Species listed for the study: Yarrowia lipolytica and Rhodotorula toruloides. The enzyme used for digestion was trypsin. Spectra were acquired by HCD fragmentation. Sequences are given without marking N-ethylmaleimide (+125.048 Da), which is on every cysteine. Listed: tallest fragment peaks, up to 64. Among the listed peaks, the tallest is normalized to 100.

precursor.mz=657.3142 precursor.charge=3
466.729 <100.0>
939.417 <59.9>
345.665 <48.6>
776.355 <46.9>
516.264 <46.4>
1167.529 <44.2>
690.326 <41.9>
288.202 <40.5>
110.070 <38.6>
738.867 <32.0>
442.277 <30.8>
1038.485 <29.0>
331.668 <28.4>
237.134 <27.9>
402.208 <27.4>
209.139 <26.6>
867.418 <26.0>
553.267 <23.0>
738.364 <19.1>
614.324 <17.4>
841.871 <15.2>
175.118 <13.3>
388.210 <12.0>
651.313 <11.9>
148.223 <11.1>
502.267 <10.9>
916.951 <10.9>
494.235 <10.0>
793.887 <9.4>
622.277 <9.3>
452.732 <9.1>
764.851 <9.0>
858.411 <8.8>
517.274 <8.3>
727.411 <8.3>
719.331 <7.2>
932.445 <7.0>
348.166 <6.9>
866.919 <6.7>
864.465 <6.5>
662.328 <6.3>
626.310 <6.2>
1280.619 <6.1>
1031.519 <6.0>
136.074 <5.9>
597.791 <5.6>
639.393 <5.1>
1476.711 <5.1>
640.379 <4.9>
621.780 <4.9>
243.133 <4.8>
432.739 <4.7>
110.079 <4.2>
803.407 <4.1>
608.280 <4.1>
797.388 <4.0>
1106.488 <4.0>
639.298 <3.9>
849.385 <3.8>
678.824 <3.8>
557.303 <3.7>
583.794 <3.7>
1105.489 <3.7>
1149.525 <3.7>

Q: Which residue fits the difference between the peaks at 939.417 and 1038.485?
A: Taking the difference yields 99.068, in agreement with valine (V), residue mass 99.068.

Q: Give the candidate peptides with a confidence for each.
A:
1. RHMQHIEVYGSDNDLR | 0.99

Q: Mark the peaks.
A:
* 175.118 = y1
* 288.202 = y2
* 517.274 = y4
* 719.331 = y6
* 776.355 = y7
* 939.417 = y8
* 1038.485 = y9
* 1167.529 = y10
* 1280.619 = y11
* 553.267 = b4
* 690.326 = b5
* 345.665 = b5^2
* 803.407 = b6
* 402.208 = b6^2
* 932.445 = b7
* 466.729 = b7^2
* 1031.519 = b8
* 516.264 = b8^2
* 597.791 = b9^2
* 626.310 = b10^2
* 841.871 = b14^2
* 1149.525 = y10-H2O
* 764.851 = y13-NH3^2
* 662.328 = a5
* 651.313 = parent-H2O^3
* 243.133 = internal-IE
* 110.070 = H immonium
* 136.074 = Y immonium